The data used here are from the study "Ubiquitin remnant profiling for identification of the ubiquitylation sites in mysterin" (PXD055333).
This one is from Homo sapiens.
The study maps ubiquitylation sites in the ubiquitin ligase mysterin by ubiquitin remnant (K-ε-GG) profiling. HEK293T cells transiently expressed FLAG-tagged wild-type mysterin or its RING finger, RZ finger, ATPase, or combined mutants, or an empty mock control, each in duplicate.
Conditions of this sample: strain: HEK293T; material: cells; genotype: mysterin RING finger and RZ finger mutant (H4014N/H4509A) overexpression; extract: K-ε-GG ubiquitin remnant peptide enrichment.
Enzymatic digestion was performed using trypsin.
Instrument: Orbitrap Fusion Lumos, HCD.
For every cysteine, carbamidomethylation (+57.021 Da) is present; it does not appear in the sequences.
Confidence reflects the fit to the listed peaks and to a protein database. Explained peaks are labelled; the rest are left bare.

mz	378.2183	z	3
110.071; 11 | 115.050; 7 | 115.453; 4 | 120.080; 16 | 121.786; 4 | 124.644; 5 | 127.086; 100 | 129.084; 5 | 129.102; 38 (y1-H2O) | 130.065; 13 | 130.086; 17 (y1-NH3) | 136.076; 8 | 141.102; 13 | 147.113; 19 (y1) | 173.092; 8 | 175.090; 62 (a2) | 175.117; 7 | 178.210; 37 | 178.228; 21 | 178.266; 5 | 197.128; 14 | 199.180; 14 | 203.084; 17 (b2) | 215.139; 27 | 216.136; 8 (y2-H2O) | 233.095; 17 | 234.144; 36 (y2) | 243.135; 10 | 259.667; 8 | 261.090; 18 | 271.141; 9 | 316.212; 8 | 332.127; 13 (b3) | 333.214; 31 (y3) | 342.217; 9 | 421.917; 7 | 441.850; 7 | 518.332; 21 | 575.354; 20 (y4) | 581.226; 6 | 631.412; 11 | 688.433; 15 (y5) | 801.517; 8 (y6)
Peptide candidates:
1. AMELLK(+114.04)VSK (99%)
Formula: C49H89N13O15S; Bond coverage: 7 of 8; Neutral mass: 1131.633 Da; Order not shown by the fragments: A1-M2